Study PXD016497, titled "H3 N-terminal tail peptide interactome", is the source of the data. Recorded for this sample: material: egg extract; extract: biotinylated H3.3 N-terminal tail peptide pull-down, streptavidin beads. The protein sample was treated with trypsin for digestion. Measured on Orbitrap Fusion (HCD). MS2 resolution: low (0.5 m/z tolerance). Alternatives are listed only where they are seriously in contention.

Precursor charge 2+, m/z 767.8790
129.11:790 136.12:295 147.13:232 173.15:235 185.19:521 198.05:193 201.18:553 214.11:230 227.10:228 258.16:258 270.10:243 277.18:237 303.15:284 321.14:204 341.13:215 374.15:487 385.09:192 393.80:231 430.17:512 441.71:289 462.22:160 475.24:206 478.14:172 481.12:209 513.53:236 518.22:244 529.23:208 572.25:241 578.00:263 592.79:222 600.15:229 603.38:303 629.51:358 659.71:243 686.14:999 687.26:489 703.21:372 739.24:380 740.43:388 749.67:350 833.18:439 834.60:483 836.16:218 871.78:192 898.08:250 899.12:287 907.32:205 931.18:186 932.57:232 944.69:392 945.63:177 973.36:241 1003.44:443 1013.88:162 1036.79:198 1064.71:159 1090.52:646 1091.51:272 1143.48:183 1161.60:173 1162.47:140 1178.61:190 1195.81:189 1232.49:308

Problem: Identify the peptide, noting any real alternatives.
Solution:
1) SSQAASGLFPAGEANK | 0.99

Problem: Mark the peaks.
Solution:
686.14	y7
129.11	y1-H2O
1090.52	y11
687.26	y7 M+1
374.15	b4
1003.44	y10
833.18	y8
1232.49	y13
303.15	b3
1091.51	y11 M+1
518.22	y5
572.25	b7-NH3 or y6-NH3
147.13	y1
1143.48	y12-H2O
1161.60	y12
1162.47	y12 M+1

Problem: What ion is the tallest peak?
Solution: m/z 686.14 corresponds to y7, i.e. the last 7 residues (PAGEANK), charge 1+.

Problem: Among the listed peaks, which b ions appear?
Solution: b3 and b4.

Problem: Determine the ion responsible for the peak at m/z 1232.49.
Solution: m/z 1232.49 is labelled y13, which refers to the last 13 residues (AASGLFPAGEANK), charge 1+.

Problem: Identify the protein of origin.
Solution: Zinc finger protein 609 isoform X1 (znf609.S, A0A1L8GT89), residues 102 to 117.